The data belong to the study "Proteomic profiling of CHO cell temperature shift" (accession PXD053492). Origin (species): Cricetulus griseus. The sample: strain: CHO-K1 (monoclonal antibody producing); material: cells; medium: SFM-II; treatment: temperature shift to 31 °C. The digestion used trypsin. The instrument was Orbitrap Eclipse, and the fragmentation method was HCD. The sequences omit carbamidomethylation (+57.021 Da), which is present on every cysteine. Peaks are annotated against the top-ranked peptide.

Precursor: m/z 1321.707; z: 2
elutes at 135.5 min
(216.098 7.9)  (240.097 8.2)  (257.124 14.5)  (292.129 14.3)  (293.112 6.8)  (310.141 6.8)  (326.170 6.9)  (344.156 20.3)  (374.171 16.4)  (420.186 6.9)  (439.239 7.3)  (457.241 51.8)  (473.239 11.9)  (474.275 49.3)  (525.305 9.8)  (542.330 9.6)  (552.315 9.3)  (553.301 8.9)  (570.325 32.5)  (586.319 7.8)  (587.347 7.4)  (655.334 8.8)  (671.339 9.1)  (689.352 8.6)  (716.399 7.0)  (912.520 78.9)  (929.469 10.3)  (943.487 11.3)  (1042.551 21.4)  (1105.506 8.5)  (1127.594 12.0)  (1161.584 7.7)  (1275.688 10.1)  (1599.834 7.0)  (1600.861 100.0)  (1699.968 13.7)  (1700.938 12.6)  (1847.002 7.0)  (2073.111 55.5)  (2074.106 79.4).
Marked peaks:
  474.275 y4
  716.399 y6
  912.520 y8
  1275.688 y11
  1600.861 y14
  1847.002 y16
  2073.111 y18
  457.241 b4
  570.325 b5
  943.487 b8
  1042.551 b9
  552.315 b5-18
  553.301 b5-17
  542.330 a5
  216.098 int SQ
  257.124 int QQ
  326.170 int PLD
  344.156 int SQQ
  374.171 int PEF
  473.239 int PEFV
  689.352 int PLDYSI
  2074.106 y18 M+1
Assignment: ISQQLPEFVPLDYSIPVEIPVMK
P(correct): 90%
Modifications: none
Calculated monoisotopic mass: 2641.4077 Da
Cleavages seen: 9 of 22
Measured neutral mass: 2641.399 Da
Stretches of unproven order: I1-Q4, P6-E7, P10-D12, Y13-I15, P16-V17, E18-I19, P20-K23